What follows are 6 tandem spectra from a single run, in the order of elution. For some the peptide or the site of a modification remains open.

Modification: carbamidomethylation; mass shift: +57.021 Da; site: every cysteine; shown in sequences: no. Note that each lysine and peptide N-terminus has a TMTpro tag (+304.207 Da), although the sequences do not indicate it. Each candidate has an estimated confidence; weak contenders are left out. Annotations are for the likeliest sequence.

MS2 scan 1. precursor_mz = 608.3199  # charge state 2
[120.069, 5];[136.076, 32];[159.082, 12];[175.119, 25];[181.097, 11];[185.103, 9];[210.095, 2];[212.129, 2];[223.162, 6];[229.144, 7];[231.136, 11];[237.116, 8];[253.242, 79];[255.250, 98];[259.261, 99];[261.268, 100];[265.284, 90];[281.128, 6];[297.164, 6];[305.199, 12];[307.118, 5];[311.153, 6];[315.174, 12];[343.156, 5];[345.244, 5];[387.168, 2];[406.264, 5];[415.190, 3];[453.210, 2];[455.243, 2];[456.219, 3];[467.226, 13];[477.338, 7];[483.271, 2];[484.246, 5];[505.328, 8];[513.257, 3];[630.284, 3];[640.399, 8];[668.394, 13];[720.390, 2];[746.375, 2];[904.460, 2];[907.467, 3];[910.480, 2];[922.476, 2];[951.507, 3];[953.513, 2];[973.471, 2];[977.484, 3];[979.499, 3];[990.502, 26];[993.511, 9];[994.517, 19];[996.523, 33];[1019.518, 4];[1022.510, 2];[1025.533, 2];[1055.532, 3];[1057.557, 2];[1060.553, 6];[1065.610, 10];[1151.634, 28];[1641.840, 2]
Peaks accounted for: y(1) = 175.119, b(1) = 406.264, b(2) = 505.328, b(3) = 668.394, a(2) = 477.338, a(3) = 640.399, immonium Y = 136.076
What it could be:
1. TVYPM[Oxidation]ER (very likely, 90%)
Theoretical neutral mass: 1214.6290 Da
Matched intensity: 11%

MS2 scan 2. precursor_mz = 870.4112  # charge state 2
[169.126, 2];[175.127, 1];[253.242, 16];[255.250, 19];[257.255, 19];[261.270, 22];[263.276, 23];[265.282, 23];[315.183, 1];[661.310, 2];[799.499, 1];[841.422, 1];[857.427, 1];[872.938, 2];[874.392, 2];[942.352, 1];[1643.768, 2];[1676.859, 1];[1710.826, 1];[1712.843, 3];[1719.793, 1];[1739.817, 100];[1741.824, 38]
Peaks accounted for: y(5) = 661.310, precursor = 1739.817
What it could be:
1. IMSCAPDTQCPR (toss-up, 60%)
2. other (toss-up, 40%)

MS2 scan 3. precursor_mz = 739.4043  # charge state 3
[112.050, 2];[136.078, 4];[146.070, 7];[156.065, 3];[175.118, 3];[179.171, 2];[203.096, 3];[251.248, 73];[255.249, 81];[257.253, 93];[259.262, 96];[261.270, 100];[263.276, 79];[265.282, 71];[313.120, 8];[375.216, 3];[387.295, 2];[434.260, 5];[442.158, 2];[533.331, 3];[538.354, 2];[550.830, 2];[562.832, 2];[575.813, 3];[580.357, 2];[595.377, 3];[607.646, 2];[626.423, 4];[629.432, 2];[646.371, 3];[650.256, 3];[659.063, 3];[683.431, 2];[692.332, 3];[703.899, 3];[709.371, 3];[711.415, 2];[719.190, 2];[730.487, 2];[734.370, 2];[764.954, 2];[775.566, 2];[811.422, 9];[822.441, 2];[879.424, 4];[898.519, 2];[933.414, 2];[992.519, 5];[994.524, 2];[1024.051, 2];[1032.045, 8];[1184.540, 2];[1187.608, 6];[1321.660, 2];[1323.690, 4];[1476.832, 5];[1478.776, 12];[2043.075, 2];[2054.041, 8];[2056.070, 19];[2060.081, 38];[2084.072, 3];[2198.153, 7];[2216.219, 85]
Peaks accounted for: y(2) = 538.354, y(3) = 595.377, b(1) = 434.260, b(8)²⁺ = 811.422, immonium Y = 136.078
What it could be:
1. EFNKYDTDGSK (very likely, 90%)
Theoretical neutral mass: 2215.1942 Da
Matched intensity: 2%
From protein: Actin-related protein 3 (Actr3, G3GZE6)
Protein's organism: Cricetulus griseus

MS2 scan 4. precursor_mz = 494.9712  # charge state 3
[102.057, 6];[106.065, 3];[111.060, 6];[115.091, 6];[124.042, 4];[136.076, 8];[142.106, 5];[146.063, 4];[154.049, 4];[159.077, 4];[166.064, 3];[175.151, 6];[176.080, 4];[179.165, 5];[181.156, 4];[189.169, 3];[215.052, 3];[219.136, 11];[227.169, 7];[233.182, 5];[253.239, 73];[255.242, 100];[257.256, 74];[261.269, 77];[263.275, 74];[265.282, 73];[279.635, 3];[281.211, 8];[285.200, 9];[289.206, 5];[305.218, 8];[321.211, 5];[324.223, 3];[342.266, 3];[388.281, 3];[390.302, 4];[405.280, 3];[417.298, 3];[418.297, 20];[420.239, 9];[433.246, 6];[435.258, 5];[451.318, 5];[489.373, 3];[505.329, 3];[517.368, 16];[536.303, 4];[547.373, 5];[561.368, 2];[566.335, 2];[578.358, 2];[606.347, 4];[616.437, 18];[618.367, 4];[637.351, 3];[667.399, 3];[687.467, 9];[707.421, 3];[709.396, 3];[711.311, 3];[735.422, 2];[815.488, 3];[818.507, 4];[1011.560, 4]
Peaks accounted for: y(1) = 451.318, y(3) = 667.399, b(1) = 418.297, b(2) = 517.368, b(3) = 616.437, b(4) = 687.467, a(1) = 390.302, a(2) = 489.373
What it could be:
1. LVVAESEK (very likely, 90%)
Theoretical neutral mass: 1481.8950 Da
Matched intensity: 10%

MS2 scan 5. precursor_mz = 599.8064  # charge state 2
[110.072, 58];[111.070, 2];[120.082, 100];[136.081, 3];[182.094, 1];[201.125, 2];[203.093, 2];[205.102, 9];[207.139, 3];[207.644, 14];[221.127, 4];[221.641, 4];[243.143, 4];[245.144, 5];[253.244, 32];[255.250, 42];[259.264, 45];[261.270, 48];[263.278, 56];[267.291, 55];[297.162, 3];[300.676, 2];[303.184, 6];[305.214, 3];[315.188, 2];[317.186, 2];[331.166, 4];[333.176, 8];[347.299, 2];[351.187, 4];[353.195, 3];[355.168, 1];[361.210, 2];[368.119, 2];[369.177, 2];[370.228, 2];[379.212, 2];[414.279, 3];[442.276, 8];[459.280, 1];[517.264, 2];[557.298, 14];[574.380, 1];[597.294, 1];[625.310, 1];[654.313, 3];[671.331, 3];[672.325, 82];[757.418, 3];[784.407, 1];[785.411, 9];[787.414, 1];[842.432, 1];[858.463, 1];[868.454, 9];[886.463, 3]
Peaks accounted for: b(1) = 442.276, b(2) = 557.298, b(3) = 672.325, b(4) = 785.411, b(5) = 886.463, b(6)²⁺ = 517.264, b(3)-H2O = 654.313, b(5)-H2O = 868.454, a(1) = 414.279, a(4) = 757.418, a(5) = 858.463, immonium H = 110.072, immonium F = 120.082, intact tag = 305.214
What it could be:
1. HDDLTFF (very likely, 90%)
Theoretical neutral mass: 1197.5991 Da
Matched intensity: 43%
From protein: Cystatin-B (Cstb, G3IKQ6)
Protein's organism: Cricetulus griseus

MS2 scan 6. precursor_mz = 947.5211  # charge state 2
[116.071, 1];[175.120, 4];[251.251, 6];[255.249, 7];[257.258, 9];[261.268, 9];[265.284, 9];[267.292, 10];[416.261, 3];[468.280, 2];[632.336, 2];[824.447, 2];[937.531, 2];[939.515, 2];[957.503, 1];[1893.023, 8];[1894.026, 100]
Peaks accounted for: y(1) = 175.120, y(4) = 416.261, y(6) = 632.336, y(9) = 957.503, b(1) = 468.280, b(4) = 824.447, b(5) = 937.531, precursor = 1894.026
What it could be:
1. YVQELPLDTDGALR (very likely, 90%)
Theoretical neutral mass: 1893.0168 Da
Matched intensity: 65%

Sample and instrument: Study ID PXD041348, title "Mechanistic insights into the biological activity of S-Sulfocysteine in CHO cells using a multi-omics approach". The biological material was derived from Cricetulus griseus. Digestion of the proteins employed trypsin. Mass spectrometer used: timsTOF Pro.